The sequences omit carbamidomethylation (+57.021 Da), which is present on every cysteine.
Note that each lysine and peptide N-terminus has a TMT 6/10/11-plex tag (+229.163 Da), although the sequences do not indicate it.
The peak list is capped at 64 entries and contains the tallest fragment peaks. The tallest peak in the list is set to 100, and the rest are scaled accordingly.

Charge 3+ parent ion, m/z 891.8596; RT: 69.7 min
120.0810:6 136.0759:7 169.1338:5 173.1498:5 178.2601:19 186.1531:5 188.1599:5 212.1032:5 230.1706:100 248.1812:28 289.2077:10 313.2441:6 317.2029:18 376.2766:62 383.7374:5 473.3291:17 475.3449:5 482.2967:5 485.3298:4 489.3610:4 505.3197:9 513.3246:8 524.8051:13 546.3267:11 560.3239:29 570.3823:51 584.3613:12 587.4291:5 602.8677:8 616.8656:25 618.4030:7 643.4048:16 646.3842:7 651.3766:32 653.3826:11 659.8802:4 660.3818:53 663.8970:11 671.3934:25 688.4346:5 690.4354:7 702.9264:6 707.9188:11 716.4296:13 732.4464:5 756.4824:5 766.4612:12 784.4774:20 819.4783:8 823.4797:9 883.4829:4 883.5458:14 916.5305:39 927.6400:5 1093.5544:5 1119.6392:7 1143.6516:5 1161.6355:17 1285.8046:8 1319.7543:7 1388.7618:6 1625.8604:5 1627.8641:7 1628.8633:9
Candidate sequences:
1) SPVASIVYDLNPNFKPPK - 0.99
Mods: only the fixed ones
Calculated mass: 2672.5510 Da
Precursor mass error: +2.2 ppm
Backbone bonds with an ion: 12 of 17
Measured neutral mass: 2672.557 Da
Order taken from the database: P2-V3, Y8-D9, L10-N11, P12-F14
Explained peaks:
120.0810 6 F immonium
136.0759 7 Y immonium
169.1338 5 unknown
173.1498 5 unknown
178.2601 19 unknown
186.1531 5 unknown
188.1599 5 unknown
212.1032 5 unknown
230.1706 100 cleaved tag
248.1812 28 unknown
289.2077 10 a1
313.2441 6 unknown
317.2029 18 b1
376.2766 62 y1
383.7374 5 unknown
473.3291 17 y2
475.3449 5 unknown
482.2967 5 unknown
485.3298 4 a3
489.3610 4 unknown
505.3197 9 unknown
513.3246 8 b3
524.8051 13 unknown
546.3267 11 unknown
560.3239 29 unknown
570.3823 51 y3
584.3613 12 b4
587.4291 5 unknown
602.8677 8 unknown
616.8656 25 unknown
618.4030 7 unknown
643.4048 16 y7++
646.3842 7 unknown
651.3766 32 unknown
653.3826 11 b5-H2O
659.8802 4 unknown
660.3818 53 unknown
663.8970 11 unknown
671.3934 25 b5
688.4346 5 unknown
690.4354 7 unknown
702.9264 6 unknown
707.9188 11 unknown
716.4296 13 int(PNFK)
732.4464 5 unknown
756.4824 5 a6
766.4612 12 b6-H2O
784.4774 20 b6
819.4783 8 unknown
823.4797 9 unknown
883.4829 4 unknown
883.5458 14 b7
916.5305 39 unknown
927.6400 5 y4
1093.5544 5 unknown
1119.6392 7 unknown
1143.6516 5 unknown
1161.6355 17 b9
1285.8046 8 y7
1319.7543 7 unknown
1388.7618 6 b11
1625.8604 5 unknown
1627.8641 7 unknown
1628.8633 9 unknown

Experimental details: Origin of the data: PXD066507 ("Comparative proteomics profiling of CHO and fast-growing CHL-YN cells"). organism=Cricetulus griseus. Experimental condition: tmt channels: CHO-K1-IgG cells, CHL-YN-IgG cells, lung tissue (triplicates); fraction: 24. The digest was prepared with trypsin. Instrument and fragmentation method: Orbitrap Fusion Lumos, HCD.